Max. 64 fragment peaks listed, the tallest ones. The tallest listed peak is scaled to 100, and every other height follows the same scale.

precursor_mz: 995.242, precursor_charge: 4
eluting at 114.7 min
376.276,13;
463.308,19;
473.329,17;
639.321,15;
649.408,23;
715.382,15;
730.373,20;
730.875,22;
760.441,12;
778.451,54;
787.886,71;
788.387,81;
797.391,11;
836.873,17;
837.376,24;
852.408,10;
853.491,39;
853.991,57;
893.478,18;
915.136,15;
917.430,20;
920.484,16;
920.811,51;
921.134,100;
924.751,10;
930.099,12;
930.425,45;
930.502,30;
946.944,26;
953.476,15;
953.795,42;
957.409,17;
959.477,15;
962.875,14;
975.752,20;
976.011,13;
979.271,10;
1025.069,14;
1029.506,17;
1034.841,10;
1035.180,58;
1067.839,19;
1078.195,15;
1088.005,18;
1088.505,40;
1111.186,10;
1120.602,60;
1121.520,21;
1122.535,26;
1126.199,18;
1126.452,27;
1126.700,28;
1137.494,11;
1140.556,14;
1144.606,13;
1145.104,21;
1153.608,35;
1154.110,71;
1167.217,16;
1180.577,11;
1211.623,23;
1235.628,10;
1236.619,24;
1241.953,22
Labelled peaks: 376.28 (y1), 463.31 (y2), 639.32 (b8^2+), 649.41 (y4), 715.38 (b4), 730.37 (b10-H3PO4^2+), 730.88 (b10-H3PO4^2+ isotope), 760.44 (y5-H2O), 778.45 (y5), 787.89 (b11-H3PO4^2+), 788.39 (b11-H3PO4^2+ isotope), 836.87 (b11^2+), 837.38 (b11^2+ isotope), 852.41 (b12-H3PO4^2+), 853.49 (y11^2+), 853.99 (y11^2+ isotope), 893.48 (y6), 957.41 (b13-NH3^2+), 1088.01 (b16-H3PO4^2+), 1088.51 (b16-H3PO4^2+ isotope), 1120.60 (y8), 1121.52 (b7), 1144.61 (y16-H2O^2+), 1145.10 (y16-NH3^2+), 1153.61 (y16^2+), 1154.11 (y16^2+ isotope), 1235.63 (y9)
Putative IDs:
1) (tmt)-INEEQYDRLS(ph)DEEINDK(tmt)LDNLDESVSK(tmt)	99%
Modified residues: a TMT 6/10/11-plex tag on the N-terminus, phosphorylation on S10, a TMT 6/10/11-plex tag on K17 and a TMT 6/10/11-plex tag on K27 | Chemical formula: C157[13C]12H273N39[15N]3O65P | Share of listed intensity explained: 49% | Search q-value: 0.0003 | Protein: Plasmodium RESA N-terminal domain-containing protein (PF3D7_0219700, O96272) | Protein positions: 152-178 | Protein's organism: Plasmodium falciparum | Observed mass: 3976.939 Da

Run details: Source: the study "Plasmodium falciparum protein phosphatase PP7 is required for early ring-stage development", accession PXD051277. This one is from Plasmodium falciparum 3D7. The study examines the role of the calcium-dependent phosphatase PP7 in asexual blood-stage Plasmodium falciparum using a rapamycin-inducible DiCre gene disruption line. Schizonts from vehicle (DMSO) and rapamycin-treated PP7-HA:loxP parasites (five replicates each) were pooled into one TMT10plex set for phosphoproteomics, so each run mixes both conditions. Saponin-lysed schizont pellets, urea lysis, LysC/trypsin digestion, TMT10plex labelling and pooling, SMOAC (TiO2 then Fe-NTA) phosphopeptide enrichment, basic reversed-phase fractionation; Orbitrap Eclipse with HCD MS2 or SPS-MS3 acquisition. Protein cleavage by trypsin. Run on Orbitrap Eclipse, fragmented with CID.